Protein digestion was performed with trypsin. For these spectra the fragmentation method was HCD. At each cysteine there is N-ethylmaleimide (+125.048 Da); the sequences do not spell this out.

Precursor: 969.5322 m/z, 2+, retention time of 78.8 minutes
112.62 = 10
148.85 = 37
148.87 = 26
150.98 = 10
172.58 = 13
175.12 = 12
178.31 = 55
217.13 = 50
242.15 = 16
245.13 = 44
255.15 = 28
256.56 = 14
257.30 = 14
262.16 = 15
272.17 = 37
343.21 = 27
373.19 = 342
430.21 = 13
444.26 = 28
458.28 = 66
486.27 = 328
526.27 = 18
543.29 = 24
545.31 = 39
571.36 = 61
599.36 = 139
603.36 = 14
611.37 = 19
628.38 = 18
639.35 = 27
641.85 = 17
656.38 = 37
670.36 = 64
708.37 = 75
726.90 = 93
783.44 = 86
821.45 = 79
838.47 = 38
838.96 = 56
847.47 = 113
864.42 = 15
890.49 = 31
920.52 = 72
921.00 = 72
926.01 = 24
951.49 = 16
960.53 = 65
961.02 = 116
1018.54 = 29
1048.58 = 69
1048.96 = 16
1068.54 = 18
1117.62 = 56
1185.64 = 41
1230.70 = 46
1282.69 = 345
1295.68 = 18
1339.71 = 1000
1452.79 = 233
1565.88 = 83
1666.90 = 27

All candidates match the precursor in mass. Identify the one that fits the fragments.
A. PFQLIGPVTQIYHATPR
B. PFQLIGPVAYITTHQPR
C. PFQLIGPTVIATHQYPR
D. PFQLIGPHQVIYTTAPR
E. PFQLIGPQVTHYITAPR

D fits best. b and y ions that find a matching peak: 20 for A, 19 for B, 19 for C, 30 for D and 21 for E.

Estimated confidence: firm, 99%
Peak annotations: 175.12 y(1) | 272.17 y(2) | 343.21 y(3) | 444.26 y(4) | 545.31 y(5) | 708.37 y(6) | 821.45 y(7) | 920.52 y(8) | 1048.58 y(9) | 1185.64 y(10) | 1282.69 y(11) | 641.85 y(11)²⁺ | 1339.71 y(12) | 670.36 y(12)²⁺ | 1452.79 y(13) | 726.90 y(13)²⁺ | 1565.88 y(14) | 783.44 y(14)²⁺ | 847.47 y(15)²⁺ | 921.00 y(16)²⁺ | 245.13 b(2) | 373.19 b(3) | 486.27 b(4) | 599.36 b(5) | 656.38 b(6) | 890.49 b(8) | 1018.54 b(9) | 1117.62 b(10) | 1230.70 b(11) | 1666.90 b(15) | 255.15 y(2)-NH3 | 838.47 y(15)-H2O²⁺ | 838.96 y(15)-NH3²⁺ | 639.35 b(6)-NH3 | 217.13 a(2) | 458.28 a(4) | 571.36 a(5) | 628.38 a(6) | 960.53 precursor-H2O²⁺ | 961.02 precursor-NH3²⁺ | 242.15 int(QL)